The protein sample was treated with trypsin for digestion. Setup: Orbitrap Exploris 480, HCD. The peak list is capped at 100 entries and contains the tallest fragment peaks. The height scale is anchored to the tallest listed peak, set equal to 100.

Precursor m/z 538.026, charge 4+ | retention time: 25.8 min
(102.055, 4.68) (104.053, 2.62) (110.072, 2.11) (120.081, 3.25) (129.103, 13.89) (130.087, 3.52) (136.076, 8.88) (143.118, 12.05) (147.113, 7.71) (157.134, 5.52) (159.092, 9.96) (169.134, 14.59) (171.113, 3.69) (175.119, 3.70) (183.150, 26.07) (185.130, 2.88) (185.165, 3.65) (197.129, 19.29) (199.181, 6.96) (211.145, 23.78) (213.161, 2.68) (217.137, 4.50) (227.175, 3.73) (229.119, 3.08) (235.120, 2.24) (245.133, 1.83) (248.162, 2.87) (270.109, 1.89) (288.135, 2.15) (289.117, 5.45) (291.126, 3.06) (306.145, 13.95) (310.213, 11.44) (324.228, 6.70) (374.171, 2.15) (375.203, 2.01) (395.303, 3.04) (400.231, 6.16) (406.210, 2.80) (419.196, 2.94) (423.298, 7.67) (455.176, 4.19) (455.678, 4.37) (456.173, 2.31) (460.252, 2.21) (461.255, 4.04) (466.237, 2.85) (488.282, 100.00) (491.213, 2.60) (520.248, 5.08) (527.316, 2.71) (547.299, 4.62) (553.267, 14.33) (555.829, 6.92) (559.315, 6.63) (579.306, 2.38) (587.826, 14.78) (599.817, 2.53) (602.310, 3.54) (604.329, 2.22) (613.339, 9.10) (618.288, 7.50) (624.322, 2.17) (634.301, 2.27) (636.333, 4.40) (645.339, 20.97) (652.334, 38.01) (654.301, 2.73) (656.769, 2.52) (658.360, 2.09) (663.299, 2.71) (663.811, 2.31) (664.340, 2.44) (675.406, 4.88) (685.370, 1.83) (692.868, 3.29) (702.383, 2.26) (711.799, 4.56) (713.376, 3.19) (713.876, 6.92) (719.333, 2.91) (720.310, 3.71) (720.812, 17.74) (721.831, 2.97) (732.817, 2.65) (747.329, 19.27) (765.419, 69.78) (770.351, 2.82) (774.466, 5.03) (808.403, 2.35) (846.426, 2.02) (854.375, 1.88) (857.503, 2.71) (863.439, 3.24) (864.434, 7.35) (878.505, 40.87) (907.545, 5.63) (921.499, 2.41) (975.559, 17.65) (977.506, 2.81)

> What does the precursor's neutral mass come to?
With 1.00728 as the proton mass, (m/z − 1.00728) × 4 = 2148.075 Da.

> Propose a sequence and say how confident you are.
  KYGGPDEIDGPVM[Oxidation]VKFPGAR | confident, 99%

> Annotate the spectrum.
y12²⁺ at 645.339, b7 at 747.329, y11²⁺ at 587.826, y12-CH4SO²⁺ at 613.339, imm Y at 136.076, b6 at 618.288, y11-CH4SO²⁺ at 555.829, y10²⁺ at 559.315, y4 at 400.231, y7 at 774.466, imm E at 102.055, y5 at 547.299, y12-H2O²⁺ at 636.333, y8²⁺ at 461.255, y1 at 175.119, y13-H2O²⁺ at 692.868, imm F at 120.081, y16-H2O²⁺ at 863.439, a7 at 719.333, b4 at 406.210, y10-CH4SO²⁺ at 527.316, y8-CH4SO at 857.503, imm M at 104.053, y8 at 921.499, y11-NH3²⁺ at 579.306, b7²⁺ at 374.171

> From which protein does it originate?
5-formaminoimidazole-4-carboxamide-1-(beta)-D-ribofuranosyl 5'-monophosphate synthetase (purP, Q6LXH8, Methanococcus maripaludis), residues 142 to 161.

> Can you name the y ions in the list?
y1, y4, y5, y7, y8, y10, y11 and y12.

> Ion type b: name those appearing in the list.
b4, b6 and b7.

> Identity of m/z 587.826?
m/z 587.826 corresponds to y11²⁺, i.e. the last 11 residues (GPVMVKFPGAR), charge 2+.